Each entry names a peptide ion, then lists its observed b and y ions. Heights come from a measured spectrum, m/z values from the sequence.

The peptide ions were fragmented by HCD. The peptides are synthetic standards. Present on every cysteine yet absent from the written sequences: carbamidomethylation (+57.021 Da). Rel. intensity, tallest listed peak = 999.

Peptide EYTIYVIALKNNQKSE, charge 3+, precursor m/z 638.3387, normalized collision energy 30
148.060 20 (y1+)
235.092 70 (y2+)
293.113 120 (b2+)
363.187 110 (y3+)
394.161 60 (b3+)
424.217 40 (y7++)
480.759 70 (y8++)
491.246 20 (y4+)
516.278 190 (y9++)
572.820 430 (y10++)
605.289 30 (y5+)
622.354 460 (y11++)
703.886 999 (y12++)
719.332 110 (y6+)
760.428 190 (y13++)
810.951 250 (y14++)
847.427 140 (y7+)
892.483 10 (y15++)
960.511 110 (y8+)
1031.548 160 (y9+)
1144.632 130 (y10+)
1243.700 30 (y11+)
1406.764 10 (y12+)

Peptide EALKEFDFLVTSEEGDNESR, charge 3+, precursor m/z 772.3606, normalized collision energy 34
175.119 190 (y1+)
201.087 80 (b2+)
262.151 320 (y2+)
314.171 30 (b3+)
391.194 70 (y3+)
417.206 20 (b7++)
442.266 40 (b4+)
490.740 30 (b8++)
505.237 609 (y4+)
547.282 70 (b9++)
571.309 100 (b5+)
620.263 130 (y5+)
647.340 30 (b11++)
668.305 20 (y12++)
677.285 989 (y6+)
718.377 70 (b6+)
806.328 859 (y7+)
833.404 300 (b7+)
935.370 490 (y8+)
980.472 649 (b8+)
1022.402 759 (y9+)
1093.556 430 (b9+)
1123.450 999 (y10+)
1192.625 60 (b10+)
1222.518 210 (y11+)

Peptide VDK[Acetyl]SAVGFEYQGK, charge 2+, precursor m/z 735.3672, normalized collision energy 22
147.113 20 (y1+)
204.134 140 (y2+)
215.103 20 (b2+)
332.193 80 (y3+)
385.208 330 (b3+)
472.240 120 (b4+)
495.256 120 (y4+)
543.277 280 (b5+)
628.320 400 (y11++)
642.346 340 (b6+)
685.833 120 (y12++)
699.367 60 (b7+)
771.367 130 (y6+)
828.389 999 (y7+)
846.436 60 (b8+)
927.457 450 (y8+)
975.478 40 (b9+)
998.494 270 (y9+)
1085.526 390 (y10+)
1138.542 40 (b10+)
1255.632 30 (y11+)
1266.600 70 (b11+)
1323.622 10 (b12+)
1370.659 10 (y12+)

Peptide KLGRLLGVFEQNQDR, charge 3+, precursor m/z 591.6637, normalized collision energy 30
175.119 260 (y1+)
242.186 30 (b2+)
284.700 10 (b5++)
290.146 90 (y2+)
330.657 60 (y5++)
341.242 80 (b6++)
369.753 80 (b7++)
395.178 30 (y6++)
418.204 140 (y3+)
419.287 390 (b8++)
468.712 160 (y7++)
492.821 230 (b9++)
532.247 450 (y4+)
557.343 260 (b10++)
568.393 20 (b5+)
621.372 80 (b11++)
660.306 579 (y5+)
678.393 40 (b12++)
681.477 70 (b6+)
737.892 20 (y12++)
738.498 120 (b7+)
766.402 639 (y13++)
789.349 490 (y6+)
799.936 40 (b14++)
822.944 999 (y14++)
837.567 310 (b8+)
936.417 340 (y7+)
984.635 80 (b9+)
1035.485 10 (y8+)
1092.507 50 (y9+)
1113.678 50 (b10+)

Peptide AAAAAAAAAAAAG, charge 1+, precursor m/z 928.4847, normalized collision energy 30
143.081 10 (b2+)
214.119 80 (b3+)
285.156 240 (b4+)
356.193 539 (b5+)
427.230 779 (b6+)
498.267 999 (b7+)
569.304 979 (b8+)
640.341 809 (b9+)
711.378 430 (b10+)
782.416 110 (b11+)

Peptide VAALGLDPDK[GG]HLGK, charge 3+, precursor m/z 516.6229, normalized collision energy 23
171.113 270 (b2+)
204.134 20 (y2+)
242.150 170 (b3+)
355.234 50 (b4+)
454.751 200 (y7++)
512.265 50 (y8++)
568.807 50 (y9++)
597.317 599 (y10++)
640.366 30 (b7+)
653.859 310 (y11++)
689.378 999 (y12++)
696.415 20 (y5+)
724.896 440 (y13++)
908.495 100 (y7+)
1023.522 40 (y8+)

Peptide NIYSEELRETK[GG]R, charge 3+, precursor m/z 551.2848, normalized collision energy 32
175.119 20 (y1+)
228.134 40 (b2+)
458.770 40 (y6++)
523.291 30 (y7++)
587.812 30 (y8++)
631.328 250 (y9++)
647.347 10 (y4+)
712.860 999 (y10++)
769.402 30 (y11++)

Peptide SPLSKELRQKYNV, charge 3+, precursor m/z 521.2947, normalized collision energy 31
185.092 238 (b2+)
298.176 83 (b3+)
385.208 36 (b4+)
404.227 24 (y6++)
460.769 59 (y7++)
513.303 24 (b5+)
525.291 71 (y8++)
589.338 214 (y9++)
632.854 999 (y10++)
642.346 48 (b6+)
689.396 964 (y11++)
737.922 143 (y12++)
755.430 36 (b7+)
807.447 83 (y6+)
920.531 59 (y7+)
1049.574 48 (y8+)

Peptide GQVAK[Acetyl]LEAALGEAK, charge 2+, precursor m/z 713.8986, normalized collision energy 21
147.113 60 (y1+)
186.087 569 (b2+)
218.150 140 (y2+)
285.156 450 (b3+)
347.193 50 (y3+)
356.193 280 (b4+)
404.214 320 (y4+)
517.298 200 (y5+)
526.298 490 (b5+)
536.306 60 (y10++)
571.824 160 (y11++)
588.335 180 (y6+)
621.359 709 (y12++)
639.382 360 (b6+)
659.372 300 (y7+)
768.425 150 (b7+)
788.415 779 (y8+)
901.499 999 (y9+)
910.499 170 (b9+)
1023.583 230 (b10+)
1071.604 519 (y10+)
1142.642 839 (y11+)
1209.647 80 (b12+)
1241.710 380 (y12+)
1280.684 60 (b13+)

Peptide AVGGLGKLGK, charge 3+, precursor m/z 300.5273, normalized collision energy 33
147.113 260 (y1+)
171.113 210 (b2+)
204.134 480 (y2+)
228.134 60 (b3+)
251.671 20 (y5++)
285.156 60 (b4+)
308.213 110 (y6++)
317.218 609 (y3+)
336.724 80 (y7++)
365.235 20 (y8++)
445.313 110 (y4+)
502.335 999 (y5+)
583.356 40 (b7+)
615.419 80 (y6+)
672.440 40 (y7+)
729.462 110 (y8+)

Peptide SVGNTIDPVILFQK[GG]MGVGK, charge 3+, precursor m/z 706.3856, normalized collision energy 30
147.113 130 (y1+)
187.108 999 (b2+)
204.134 450 (y2+)
244.129 170 (b3+)
303.203 60 (y3+)
358.172 100 (b4+)
360.224 270 (y4+)
431.234 60 (y7++)
459.220 100 (b5+)
491.265 300 (y5+)
504.768 220 (y8++)
561.310 160 (y9++)
617.852 110 (y10++)
687.331 80 (b7+)
715.913 929 (y12++)
733.403 420 (y6+)
773.427 539 (y13++)
829.969 210 (y14++)
861.461 430 (y7+)
880.492 210 (y15++)
883.452 170 (b9+)
937.514 90 (y16++)
957.511 220 (b17++)
966.025 420 (y17++)
996.536 110 (b10+)
1008.530 889 (y8+)
1121.614 869 (y9+)
1234.698 390 (y10+)
1430.819 539 (y12+)
1545.846 290 (y13+)